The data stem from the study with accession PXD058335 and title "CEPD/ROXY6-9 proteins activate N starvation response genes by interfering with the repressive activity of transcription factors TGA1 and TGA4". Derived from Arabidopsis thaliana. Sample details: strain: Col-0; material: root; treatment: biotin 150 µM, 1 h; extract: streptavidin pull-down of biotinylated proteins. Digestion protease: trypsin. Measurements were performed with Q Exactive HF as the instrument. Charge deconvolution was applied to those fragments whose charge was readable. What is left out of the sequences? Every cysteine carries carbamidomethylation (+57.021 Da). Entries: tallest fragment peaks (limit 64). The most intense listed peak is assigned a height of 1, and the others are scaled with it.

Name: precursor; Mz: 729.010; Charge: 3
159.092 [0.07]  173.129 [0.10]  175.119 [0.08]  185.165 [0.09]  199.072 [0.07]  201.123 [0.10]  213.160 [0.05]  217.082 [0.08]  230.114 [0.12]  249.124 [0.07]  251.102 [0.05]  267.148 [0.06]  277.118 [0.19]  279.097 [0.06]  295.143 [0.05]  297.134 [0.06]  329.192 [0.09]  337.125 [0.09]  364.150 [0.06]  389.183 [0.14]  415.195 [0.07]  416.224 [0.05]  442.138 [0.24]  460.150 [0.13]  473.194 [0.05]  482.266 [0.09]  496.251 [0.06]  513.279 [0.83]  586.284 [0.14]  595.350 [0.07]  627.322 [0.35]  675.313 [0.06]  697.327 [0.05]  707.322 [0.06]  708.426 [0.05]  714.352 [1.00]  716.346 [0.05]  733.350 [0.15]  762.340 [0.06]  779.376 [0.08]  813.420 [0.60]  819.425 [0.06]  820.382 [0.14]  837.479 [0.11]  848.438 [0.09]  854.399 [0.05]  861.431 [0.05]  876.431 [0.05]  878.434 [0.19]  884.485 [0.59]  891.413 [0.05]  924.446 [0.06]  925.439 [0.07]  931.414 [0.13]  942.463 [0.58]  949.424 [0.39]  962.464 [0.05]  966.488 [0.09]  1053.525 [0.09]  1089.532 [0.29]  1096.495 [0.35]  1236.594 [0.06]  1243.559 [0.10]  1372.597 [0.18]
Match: NKDDIFSEFFEVSNPSGPR (very high, 99%)
Matched intensity: 65% | Bonds covered: 14 of 18 | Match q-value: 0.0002 | Observed mass: 2184.008 Da | Order not shown by the fragments: N1-D4, G17-P18
Fragment annotation:
159.092 [0.07](n/a)  173.129 [0.10](n/a)  175.119 [0.08](y1)  185.165 [0.09](n/a)  199.072 [0.07](internal-SE-18)  201.123 [0.10](n/a)  213.160 [0.05](n/a)  217.082 [0.08](internal-SE)  230.114 [0.12](n/a)  249.124 [0.07](internal-EF-28)  251.102 [0.05](n/a)  267.148 [0.06](internal-FF-28)  277.118 [0.19](internal-EF)  279.097 [0.06](n/a)  295.143 [0.05](internal-FF)  297.134 [0.06](n/a)  329.192 [0.09](y3)  337.125 [0.09](n/a)  364.150 [0.06](internal-FSE)  389.183 [0.14](n/a)  415.195 [0.07](n/a)  416.224 [0.05](y4)  442.138 [0.24](n/a)  460.150 [0.13](n/a)  473.194 [0.05](b4)  482.266 [0.09](n/a)  496.251 [0.06](y5-17)  513.279 [0.83](y5)  586.284 [0.14](b5)  595.350 [0.07](n/a)  627.322 [0.35](y6)  675.313 [0.06](n/a)  697.327 [0.05](y7-17)  707.322 [0.06](n/a)  708.426 [0.05](n/a)  714.352 [1.00](y7)  716.346 [0.05](n/a)  733.350 [0.15](b6)  762.340 [0.06](n/a)  779.376 [0.08](n/a)  813.420 [0.60](y8)  819.425 [0.06](n/a)  820.382 [0.14](b7)  837.479 [0.11](n/a)  848.438 [0.09](n/a)  854.399 [0.05](n/a)  861.431 [0.05](n/a)  876.431 [0.05](n/a)  878.434 [0.19](n/a)  884.485 [0.59](n/a)  891.413 [0.05](n/a)  924.446 [0.06](y9-18)  925.439 [0.07](y9-17)  931.414 [0.13](b8-18)  942.463 [0.58](y9)  949.424 [0.39](b8)  962.464 [0.05](n/a)  966.488 [0.09](n/a)  1053.525 [0.09](n/a)  1089.532 [0.29](y10)  1096.495 [0.35](b9)  1236.594 [0.06](y11)  1243.559 [0.10](b10)  1372.597 [0.18](b11)